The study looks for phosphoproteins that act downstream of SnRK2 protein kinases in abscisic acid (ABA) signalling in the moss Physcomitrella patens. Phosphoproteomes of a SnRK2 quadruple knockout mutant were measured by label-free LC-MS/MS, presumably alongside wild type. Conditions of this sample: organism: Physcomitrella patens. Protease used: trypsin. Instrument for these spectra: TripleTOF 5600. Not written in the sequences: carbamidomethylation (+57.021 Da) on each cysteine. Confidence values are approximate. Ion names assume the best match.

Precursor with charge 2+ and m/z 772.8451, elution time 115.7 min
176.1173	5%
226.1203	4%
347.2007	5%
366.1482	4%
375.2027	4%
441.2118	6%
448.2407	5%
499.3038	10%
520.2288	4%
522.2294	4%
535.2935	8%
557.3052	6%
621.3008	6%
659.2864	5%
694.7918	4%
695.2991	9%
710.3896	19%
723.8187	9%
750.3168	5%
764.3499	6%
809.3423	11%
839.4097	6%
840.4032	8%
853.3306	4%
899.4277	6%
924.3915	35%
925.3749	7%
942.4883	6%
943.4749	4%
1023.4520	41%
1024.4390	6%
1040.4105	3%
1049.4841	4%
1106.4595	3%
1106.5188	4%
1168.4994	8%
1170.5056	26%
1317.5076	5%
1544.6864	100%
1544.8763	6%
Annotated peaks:
- 347.2007: y3
- 366.1482: AFM[Oxidation] internal
- 375.2027: b4
- 522.2294: b5
- 535.2935: y5
- 557.3052: b6-CH4SO
- 621.3008: b6
- 659.2864: y11++
- 694.7918: y12++
- 809.3423: y7
- 924.3915: y8
- 1023.4520: y9
- 1170.5056: y10
- 1544.6864: precursor
Best hit: GVAFM[Oxidation]VDNCSTTAR (99%)
Molecular formula: C62H101N19O23S2 | Matched intensity: 62% | Bonds covered: 8 of 13 | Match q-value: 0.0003 | Precursor neutral mass: 1543.676 Da